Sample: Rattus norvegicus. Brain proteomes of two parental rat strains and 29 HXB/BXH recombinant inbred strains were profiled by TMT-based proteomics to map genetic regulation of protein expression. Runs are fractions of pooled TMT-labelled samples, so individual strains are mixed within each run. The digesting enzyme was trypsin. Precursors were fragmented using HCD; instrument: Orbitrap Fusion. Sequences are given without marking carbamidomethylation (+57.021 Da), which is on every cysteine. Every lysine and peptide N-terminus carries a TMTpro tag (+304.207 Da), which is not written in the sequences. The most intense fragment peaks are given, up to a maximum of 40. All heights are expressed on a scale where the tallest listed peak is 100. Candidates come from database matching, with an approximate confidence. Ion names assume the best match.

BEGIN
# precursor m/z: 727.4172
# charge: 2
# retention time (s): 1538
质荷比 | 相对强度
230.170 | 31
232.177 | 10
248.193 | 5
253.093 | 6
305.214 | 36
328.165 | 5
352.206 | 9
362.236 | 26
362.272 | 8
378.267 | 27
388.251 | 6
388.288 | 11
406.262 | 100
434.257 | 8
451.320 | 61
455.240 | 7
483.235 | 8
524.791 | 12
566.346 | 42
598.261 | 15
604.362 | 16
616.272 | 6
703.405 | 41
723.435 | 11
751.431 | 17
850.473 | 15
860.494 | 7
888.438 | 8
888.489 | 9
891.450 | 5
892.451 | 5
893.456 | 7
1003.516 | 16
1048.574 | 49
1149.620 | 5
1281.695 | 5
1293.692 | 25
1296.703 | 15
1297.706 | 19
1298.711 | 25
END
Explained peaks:
451.320 y1
566.346 y2
703.405 y3
850.473 y4
1048.574 y6
524.791 y6²⁺
406.262 b1
604.362 b3
751.431 b4
888.489 b5
1003.516 b6
378.267 a1
723.435 a4
860.494 a5
253.093 internal HD
483.235 internal PTFH
598.261 internal PTFHD
305.214 intact tag
Likeliest peptide: TPTFHDK
Certainty: 99%
Precursor error: -1.6 ppm
Matched intensity: 66%
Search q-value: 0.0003
Taxon: Rattus norvegicus
Order not fixed by the main ion series: P2-T3